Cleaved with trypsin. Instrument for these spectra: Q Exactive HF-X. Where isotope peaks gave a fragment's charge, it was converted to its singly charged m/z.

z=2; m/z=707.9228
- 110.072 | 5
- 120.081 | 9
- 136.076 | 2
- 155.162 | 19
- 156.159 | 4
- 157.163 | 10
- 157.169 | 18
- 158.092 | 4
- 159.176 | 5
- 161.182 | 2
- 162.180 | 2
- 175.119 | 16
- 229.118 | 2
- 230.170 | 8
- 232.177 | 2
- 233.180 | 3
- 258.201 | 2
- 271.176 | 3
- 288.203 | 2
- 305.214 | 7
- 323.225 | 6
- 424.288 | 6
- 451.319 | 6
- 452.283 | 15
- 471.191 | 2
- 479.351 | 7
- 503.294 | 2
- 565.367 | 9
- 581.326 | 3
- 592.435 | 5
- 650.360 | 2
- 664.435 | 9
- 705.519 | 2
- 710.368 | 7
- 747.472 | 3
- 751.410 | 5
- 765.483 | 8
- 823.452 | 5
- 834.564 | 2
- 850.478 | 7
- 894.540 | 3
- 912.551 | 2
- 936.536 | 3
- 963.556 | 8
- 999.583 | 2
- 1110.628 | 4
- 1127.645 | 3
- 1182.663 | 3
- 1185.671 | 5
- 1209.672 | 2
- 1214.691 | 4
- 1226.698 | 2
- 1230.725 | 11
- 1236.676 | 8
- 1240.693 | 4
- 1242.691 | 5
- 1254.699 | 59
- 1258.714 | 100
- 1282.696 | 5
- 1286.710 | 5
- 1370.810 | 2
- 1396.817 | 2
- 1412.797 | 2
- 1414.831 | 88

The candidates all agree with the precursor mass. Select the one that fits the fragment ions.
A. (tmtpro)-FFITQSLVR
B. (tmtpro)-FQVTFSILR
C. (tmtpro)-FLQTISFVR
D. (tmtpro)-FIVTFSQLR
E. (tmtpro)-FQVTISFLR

Which one? D, (tmtpro)-FIVTFSQLR. The b and y ion matches total 4 for A, 6 for B, 6 for C, 14 for D and 6 for E.

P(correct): 99%
Fragment matches: 175.119: y1, 288.203: y2, 503.294: y4, 650.360: y5, 751.410: y6, 850.478: y7, 963.556: y8, 452.283: b1, 565.367: b2, 664.435: b3, 765.483: b4, 912.551: b5, 999.583: b6, 1127.645: b7, 158.092: y1-NH3, 271.176: y2-NH3, 747.472: b4-H2O, 894.540: b5-H2O, 424.288: a1, 1414.831: prec, 120.081: imm F, 305.214: whole tag